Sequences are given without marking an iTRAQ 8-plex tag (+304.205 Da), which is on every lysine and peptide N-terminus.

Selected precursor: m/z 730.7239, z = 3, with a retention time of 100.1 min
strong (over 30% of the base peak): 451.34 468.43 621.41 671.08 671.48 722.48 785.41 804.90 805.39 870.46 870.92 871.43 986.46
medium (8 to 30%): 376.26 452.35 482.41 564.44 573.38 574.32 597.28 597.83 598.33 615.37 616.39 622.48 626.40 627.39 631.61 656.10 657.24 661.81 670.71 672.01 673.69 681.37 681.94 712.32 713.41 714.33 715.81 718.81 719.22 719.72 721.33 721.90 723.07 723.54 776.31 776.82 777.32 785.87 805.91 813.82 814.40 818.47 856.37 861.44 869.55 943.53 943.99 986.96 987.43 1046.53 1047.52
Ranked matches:
#1 AGPESDGQFQFTGIK [secure]
PTMs: only the fixed ones | Molecular formula: C84[13C]14H152N24[15N]2O30 | Calculated mass: 2189.1578 Da | Explained intensity: 38% | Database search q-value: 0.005 | Observed mass: 2189.150 Da
Fragment annotation:
- 451.34: y1
- 564.44: y2
- 621.41: y3
- 722.48: y4
- 869.55: y5
- 376.26: b1
- 861.44: b6
- 1046.53: b8
- 597.28: b9++
- 785.41: b12++
- 813.82: b13++
- 870.46: b14++
- 804.90: b13-H2O++
- 452.35: y1 isotope
- 622.48: y3 isotope
- 1047.52: b8 isotope

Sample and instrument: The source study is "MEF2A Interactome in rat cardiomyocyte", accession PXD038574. The specimen is from Rattus norvegicus. Experimental condition: strain: Sprague Dawley; material: primary neonatal cardiomyocytes; treatment: anti-Flag immunoprecipitation; medium: DMEM/F12 with 10% fetal bovine serum; mixed conditions: 3 Flag-MEF2A transfected and 3 non-transfected control IPs. Proteolysis: trypsin. The mass spectrometer used was Orbitrap Fusion, with CID as the fragmentation method. The fragment scans are low resolution (about ±0.5 m/z).